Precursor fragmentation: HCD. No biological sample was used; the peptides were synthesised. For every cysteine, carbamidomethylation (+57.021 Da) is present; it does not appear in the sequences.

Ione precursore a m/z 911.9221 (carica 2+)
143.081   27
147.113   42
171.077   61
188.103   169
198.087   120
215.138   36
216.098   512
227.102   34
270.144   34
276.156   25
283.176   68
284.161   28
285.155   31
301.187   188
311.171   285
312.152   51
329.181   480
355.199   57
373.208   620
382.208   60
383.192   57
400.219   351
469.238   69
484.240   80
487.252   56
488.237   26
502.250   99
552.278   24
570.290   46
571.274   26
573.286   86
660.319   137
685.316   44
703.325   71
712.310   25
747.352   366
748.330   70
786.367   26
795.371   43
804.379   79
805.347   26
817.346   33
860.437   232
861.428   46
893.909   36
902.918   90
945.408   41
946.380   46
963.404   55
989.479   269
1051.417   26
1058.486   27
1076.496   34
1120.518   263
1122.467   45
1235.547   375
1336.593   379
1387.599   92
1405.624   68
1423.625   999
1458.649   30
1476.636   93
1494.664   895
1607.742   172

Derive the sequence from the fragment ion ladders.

The neutral mass is 1821.830 Da for the 2+ precursor at m/z 911.9221.

Start at 19.018 (water plus a proton) and follow the y series from the C-terminus:
y1 147.113: +128.095 = K
y2 276.156: +129.043 = E
y3 373.208: +97.052 = P
y4 502.250: +129.042 = E
y5 573.286: +71.036 = A
y6 660.319: +87.033 = S
y7 747.352: +87.033 = S
y8 860.437: +113.085 = L/I
y9 989.479: +129.042 = E
y10 1120.518: +131.039 = M
y11 1235.547: +115.029 = D
y12 1336.593: +101.046 = T
y13 1423.625: +87.032 = S
y14 1494.664: +71.039 = A
y15 1607.742: +113.078 = L/I
Step from the last y ion to MH+: 215.09 = a gap consistent with N + T, or Q + S

b series, read from the N-terminus, starting from a proton (1.007):
b2 216.098: +215.091 = a gap consistent with N + T, or Q + S
b3 329.181: +113.083 = L/I
b4 400.219: +71.038 = A
b5 487.252: +87.033 = S
b7 703.325: +216.073 = a gap consistent with D + T, or E + S
b9 963.404: +260.079 = a gap consistent with E + M
b10 1076.496: +113.092 = L/I

Partial sequence: [215.091]LASTDMELSSAEPEK. L is written for L/I.

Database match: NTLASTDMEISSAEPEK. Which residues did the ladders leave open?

NT accounts for the 215.091 gap (calc. 215.091).
The peptide's calculated mass is 1821.830 Da.

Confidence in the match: very strong
Peak assignments: {"y(1)": 147.11, "a(2)": 188.10, "b(2)-18": 198.09, "int(TL)": 215.14, "b(2)": 216.10, "int(EP)": 227.10, "y(2)": 276.16, "a(3)": 301.19, "b(3)-18": 311.17, "b(3)-17": 312.15, "b(3)": 329.18, "y(3)-18": 355.20, "y(3)": 373.21, "b(4)-18": 382.21, "b(4)-17": 383.19, "b(4)": 400.22, "b(5)-18": 469.24, "y(4)-18": 484.24, "b(5)": 487.25, "y(4)": 502.25, "b(6)-18": 570.29, "b(6)-17": 571.27, "y(5)": 573.29, "y(6)": 660.32, "b(7)-18": 685.32, "b(7)": 703.33, "y(13)^2": 712.31, "y(7)": 747.35, "y(15)-18^2": 795.37, "y(15)^2": 804.38, "b(8)-17": 817.35, "y(8)": 860.44, "precursor-18^2": 902.92, "b(9)-17": 946.38, "b(9)": 963.40, "y(9)": 989.48, "b(10)-18": 1058.49, "b(10)": 1076.50, "y(10)": 1120.52, "y(11)": 1235.55, "y(12)": 1336.59, "y(13)-18": 1405.62, "y(13)": 1423.63, "y(14)": 1494.66, "y(15)": 1607.74}